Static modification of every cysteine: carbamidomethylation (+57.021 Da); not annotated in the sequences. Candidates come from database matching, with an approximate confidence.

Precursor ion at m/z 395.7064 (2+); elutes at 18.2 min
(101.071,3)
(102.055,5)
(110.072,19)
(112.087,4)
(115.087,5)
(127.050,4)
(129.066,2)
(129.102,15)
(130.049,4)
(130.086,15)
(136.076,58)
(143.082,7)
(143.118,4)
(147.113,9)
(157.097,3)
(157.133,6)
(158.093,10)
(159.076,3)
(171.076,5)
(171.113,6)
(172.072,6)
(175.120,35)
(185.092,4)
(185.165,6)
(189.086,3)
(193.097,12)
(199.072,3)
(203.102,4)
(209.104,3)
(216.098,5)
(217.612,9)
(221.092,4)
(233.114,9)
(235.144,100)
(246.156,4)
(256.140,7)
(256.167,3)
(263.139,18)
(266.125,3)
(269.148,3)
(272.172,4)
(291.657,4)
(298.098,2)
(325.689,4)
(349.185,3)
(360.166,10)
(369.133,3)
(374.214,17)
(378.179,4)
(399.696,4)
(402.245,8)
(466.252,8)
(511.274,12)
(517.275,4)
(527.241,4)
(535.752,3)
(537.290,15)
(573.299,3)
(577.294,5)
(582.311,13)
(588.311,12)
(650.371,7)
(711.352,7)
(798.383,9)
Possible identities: {"TTADGVAR": 0.90}
Error: +0.2 ppm | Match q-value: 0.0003 | Observed mass: 789.398 Da
Ion assignments: 175.120 (y1), 246.156 (y2), 402.245 (y4), 517.275 (y5), 588.311 (y6), 203.102 (b2), 158.093 (y1-NH3), 185.092 (b2-H2O), 527.241 (b6-H2O), 112.087 (Imm-R-NH3)
Likely interfering peptide: LGNTSEAHGAAR (3+), giving 171.113 (b2), 374.214 (y4), 511.274 (y5), 582.311 (y6), 711.352 (y7), 798.383 (y8)

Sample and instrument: Sample from Homo sapiens. Conditions of this sample: material: brain tissue; clinical group: control. The digest was prepared with trypsin. Setup: Q Exactive HF, HCD.